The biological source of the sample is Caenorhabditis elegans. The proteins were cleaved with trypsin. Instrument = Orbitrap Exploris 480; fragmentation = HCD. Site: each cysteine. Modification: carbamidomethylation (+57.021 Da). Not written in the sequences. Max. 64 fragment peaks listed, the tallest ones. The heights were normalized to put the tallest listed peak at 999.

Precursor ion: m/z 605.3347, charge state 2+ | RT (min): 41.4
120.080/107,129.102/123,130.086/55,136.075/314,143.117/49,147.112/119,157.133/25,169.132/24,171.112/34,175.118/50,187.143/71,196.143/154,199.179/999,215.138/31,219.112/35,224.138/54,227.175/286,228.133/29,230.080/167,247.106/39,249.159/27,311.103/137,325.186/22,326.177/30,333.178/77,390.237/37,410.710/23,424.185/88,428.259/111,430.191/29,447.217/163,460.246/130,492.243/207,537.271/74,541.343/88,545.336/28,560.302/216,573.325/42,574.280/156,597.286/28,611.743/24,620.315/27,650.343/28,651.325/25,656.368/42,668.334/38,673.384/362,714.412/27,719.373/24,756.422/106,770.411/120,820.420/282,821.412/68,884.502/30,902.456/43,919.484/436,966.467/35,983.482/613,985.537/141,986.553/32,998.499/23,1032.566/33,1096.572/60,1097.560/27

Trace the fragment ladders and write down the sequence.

A neutral mass of 1208.655 Da follows from the precursor at m/z 605.3347 with charge 2+.

Starting from water plus a proton (19.018), the y series reads from the C-terminus:
y1 147.112: +128.094 = K
y? 333.178: +186.066 = perhaps W, or A + D, or E + G (order unknown)
y? 447.217: +114.039 = N
y? 560.302: +113.085 = L/I
y? 673.384: +113.082 = L/I
y? 820.420: +147.036 = M(+15.99)
y? 983.482: +163.062 = Y
y? 1096.572: +113.090 = L/I
Beyond the last y ion, up to the whole peptide (MH+): 113.09 = L/I

b series, N-terminal residue first, counted from a proton (1.007):
b2 227.175: +226.168 = a mass that would fit L/I + L/I
b3 390.237: +163.062 = Y
b4 537.271: +147.034 = M(+15.99)

Together the steps give LLYM(+15.99)LLN(186.066 Da)K, with each open stretch written as its mass. Each L may be isoleucine.

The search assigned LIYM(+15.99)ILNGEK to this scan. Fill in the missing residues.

- GE: calculated 186.064, observed 186.066
Total: 1208.647 Da calculated, 1208.655 Da from the precursor.

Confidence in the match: very likely, 90%
Peak identities:
y1: 147.112
y3: 333.178
y4: 447.217
y5: 560.302
y6: 673.384
y7: 820.420
y7(2+): 410.710
y8: 983.482
y8(2+): 492.243
y9: 1096.572
b2: 227.175
b3: 390.237
b4: 537.271
y1-18: 129.102
y1-17: 130.086
y4-17: 430.191
y7-64: 756.422
y8-64: 919.484
y8-64(2+): 460.246
y9-64: 1032.566
a2: 199.179
parent-64(2+): 573.325
internal-LN: 228.133
internal-YM(+15.99): 311.103
internal-IYM(+15.99): 424.185
imm(Y): 136.075